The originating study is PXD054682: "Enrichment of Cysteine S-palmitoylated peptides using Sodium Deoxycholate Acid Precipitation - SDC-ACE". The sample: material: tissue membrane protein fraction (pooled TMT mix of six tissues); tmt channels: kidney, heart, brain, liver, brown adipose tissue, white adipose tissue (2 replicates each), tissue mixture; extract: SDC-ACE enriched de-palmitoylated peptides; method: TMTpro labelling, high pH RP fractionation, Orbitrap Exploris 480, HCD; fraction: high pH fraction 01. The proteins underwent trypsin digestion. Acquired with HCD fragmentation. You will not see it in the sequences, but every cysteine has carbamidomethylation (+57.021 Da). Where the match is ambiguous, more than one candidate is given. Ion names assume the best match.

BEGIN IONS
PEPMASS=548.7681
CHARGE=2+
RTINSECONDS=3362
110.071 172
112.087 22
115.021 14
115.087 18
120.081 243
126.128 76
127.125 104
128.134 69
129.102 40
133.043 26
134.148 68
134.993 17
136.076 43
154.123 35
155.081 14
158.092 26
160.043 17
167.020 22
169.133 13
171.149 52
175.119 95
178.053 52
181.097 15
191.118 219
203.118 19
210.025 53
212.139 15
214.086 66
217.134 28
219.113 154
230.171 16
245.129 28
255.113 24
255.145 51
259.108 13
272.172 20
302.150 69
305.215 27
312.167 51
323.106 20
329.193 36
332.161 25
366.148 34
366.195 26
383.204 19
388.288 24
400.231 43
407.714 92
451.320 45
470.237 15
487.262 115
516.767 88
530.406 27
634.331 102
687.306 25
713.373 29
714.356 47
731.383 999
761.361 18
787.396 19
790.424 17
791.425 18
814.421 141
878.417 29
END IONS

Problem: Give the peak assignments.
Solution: y_1 at 175.119, y_2 at 272.172, y_3 at 329.193, y_4 at 400.231, y_5 at 487.262, y_6 at 634.331, y_7 at 731.383, y_7^2 at 366.195, y_8 at 878.417, b_2 at 219.113, b_3 at 366.148, y_1-NH3 at 158.092, y_2-NH3 at 255.145, y_3-NH3 at 312.167, y_4-NH3 at 383.204, y_5-NH3 at 470.237, y_7-H2O at 713.373, y_7-NH3 at 714.356, y_8-CH4SO at 814.421, b_3-CH4SO at 302.150, b_8-CH4SO at 761.361, a_2 at 191.118, precursor-CH4SO^2 at 516.767, int(GP) at 155.081, int(PF-CO) at 217.134, int(PF) at 245.129, int(PFS) at 332.161, R-NH3 immonium at 112.087, F immonium at 120.081

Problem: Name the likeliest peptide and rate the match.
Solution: AFM(ox)PFSAGPR
Probability: 99%
Not ruled out: none